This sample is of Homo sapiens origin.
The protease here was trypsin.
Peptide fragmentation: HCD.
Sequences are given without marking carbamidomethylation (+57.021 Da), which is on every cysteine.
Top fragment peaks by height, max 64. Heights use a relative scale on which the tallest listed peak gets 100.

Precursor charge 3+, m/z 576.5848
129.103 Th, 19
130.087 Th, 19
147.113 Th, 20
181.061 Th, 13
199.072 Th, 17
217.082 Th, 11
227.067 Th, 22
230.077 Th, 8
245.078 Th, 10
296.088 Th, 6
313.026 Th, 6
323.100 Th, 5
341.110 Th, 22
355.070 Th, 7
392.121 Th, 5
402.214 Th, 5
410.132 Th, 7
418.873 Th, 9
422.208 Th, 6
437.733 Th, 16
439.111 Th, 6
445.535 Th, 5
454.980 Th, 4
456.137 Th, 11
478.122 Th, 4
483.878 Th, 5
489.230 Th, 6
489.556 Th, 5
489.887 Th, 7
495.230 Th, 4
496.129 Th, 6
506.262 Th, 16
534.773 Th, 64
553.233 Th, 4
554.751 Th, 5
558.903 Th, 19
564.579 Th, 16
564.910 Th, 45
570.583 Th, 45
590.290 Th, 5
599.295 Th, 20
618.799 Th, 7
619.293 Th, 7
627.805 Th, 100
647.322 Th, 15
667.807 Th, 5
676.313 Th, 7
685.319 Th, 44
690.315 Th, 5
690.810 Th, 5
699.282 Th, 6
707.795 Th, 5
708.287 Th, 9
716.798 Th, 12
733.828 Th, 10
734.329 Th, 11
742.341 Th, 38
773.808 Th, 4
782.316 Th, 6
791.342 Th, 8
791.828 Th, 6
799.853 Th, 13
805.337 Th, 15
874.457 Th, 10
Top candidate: EDNDGEGHARPQSGMK
Confidence: very strong
Alternative assignments: none in contention
Elemental formula: C67H106N24O28S; Error: -0.2 ppm; Share of listed intensity explained: 69%; Bond coverage: 12 of 15; From protein: Diphthine methyltransferase (DPH7, Q9BTV6); Position in protein: 382-397; Order not shown by the fragments: P11-Q12, S13-M15
Matched peaks: y1-18 129.103, y1-17 130.087, y1 147.113, a2 217.082, b2-18 227.067, int DN 230.077, b2 245.078, b3-18 341.110, y7(2+) 402.214, y4 422.208, y8(2+) 437.733, b4-18 456.137, y14(3+) 495.230, y9(2+) 506.262, y10(2+) 534.773, precursor-18(3+) 570.583, y11-18(2+) 590.290, y11(2+) 599.295, y12-18(2+) 618.799, y12-17(2+) 619.293, y12(2+) 627.805, y6 647.322, y13-18(2+) 676.313, y13(2+) 685.319, b14-18(2+) 716.798, y14-17(2+) 733.828, y14-17(2+)+i 734.329, y14(2+) 742.341, b15-18(2+) 782.316, y15-17(2+) 791.342, y15(2+) 799.853, y8 874.457